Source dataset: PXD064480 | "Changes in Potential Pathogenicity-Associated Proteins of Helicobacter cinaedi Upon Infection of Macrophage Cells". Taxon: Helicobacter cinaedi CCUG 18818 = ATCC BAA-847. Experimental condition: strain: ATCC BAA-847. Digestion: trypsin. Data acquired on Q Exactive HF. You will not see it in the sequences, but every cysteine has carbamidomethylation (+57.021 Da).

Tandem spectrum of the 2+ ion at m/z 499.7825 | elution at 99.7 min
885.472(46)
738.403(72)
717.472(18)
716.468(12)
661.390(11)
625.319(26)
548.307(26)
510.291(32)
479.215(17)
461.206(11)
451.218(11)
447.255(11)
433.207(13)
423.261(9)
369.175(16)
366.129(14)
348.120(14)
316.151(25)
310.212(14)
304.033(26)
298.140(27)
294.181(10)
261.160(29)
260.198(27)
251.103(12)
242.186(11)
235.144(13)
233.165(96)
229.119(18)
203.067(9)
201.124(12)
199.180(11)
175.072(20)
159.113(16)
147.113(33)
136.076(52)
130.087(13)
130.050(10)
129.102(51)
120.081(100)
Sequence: IFLDSYLK, probability 0.99
PTMs: none
Chemical formula: C49H75N9O13
Calculated monoisotopic mass: 997.5484 Da
Precursor error: +2.0 ppm
Matched intensity: 77%
Cleavages seen: 7 of 7
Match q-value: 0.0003
Precursor neutral mass: 997.550 Da
Stretches of unproven order: none
Peaks accounted for: {"120.081": "immonium F", "129.102": "y1-H2O", "130.087": "y1-NH3", "136.076": "immonium Y", "147.113": "y1", "175.072": "int DS-CO", "201.124": "int LD-CO", "203.067": "int DS", "229.119": "int LD", "233.165": "a2", "242.186": "y2-H2O", "251.103": "int SY", "260.198": "y2", "261.160": "b2", "298.140": "int LDS-H2O", "316.151": "int LDS", "348.120": "int DSY-H2O", "366.129": "int DSY", "423.261": "y3", "479.215": "int LDSY", "510.291": "y4", "625.319": "y5", "738.403": "y6", "885.472": "y7"}